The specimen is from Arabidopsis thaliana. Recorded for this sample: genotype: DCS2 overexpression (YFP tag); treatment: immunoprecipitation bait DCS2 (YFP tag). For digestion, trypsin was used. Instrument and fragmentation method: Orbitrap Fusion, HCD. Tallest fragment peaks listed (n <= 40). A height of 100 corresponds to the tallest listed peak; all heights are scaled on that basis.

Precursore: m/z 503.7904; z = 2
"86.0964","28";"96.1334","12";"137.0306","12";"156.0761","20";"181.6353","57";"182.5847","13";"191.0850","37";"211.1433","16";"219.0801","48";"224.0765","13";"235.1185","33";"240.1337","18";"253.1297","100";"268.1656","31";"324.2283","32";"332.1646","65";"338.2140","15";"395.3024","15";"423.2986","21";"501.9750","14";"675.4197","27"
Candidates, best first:
* M(+15.99)AIPLLVPH (99%)
Mods: oxidation on M1
Theoretical neutral mass: 1005.5681 Da
Intensity explained: 75%
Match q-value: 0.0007
Measured neutral mass: 1005.566 Da
Residues whose order the peaks leave open: M1-A2, P4-V7
Peak labels:
- y2+, 253.1297
- b3+, 332.1646
- b2+, 219.0801
- a2+, 191.0850
- y2-H2O+, 235.1185
- internal IPL, 324.2283
- b3-CH4SO+, 268.1656
- imm. L/I, 86.0964
- y6+, 675.4197
- internal PLLV, 423.2986
- y1+, 156.0761
- internal IP, 211.1433
- y6++, 338.2140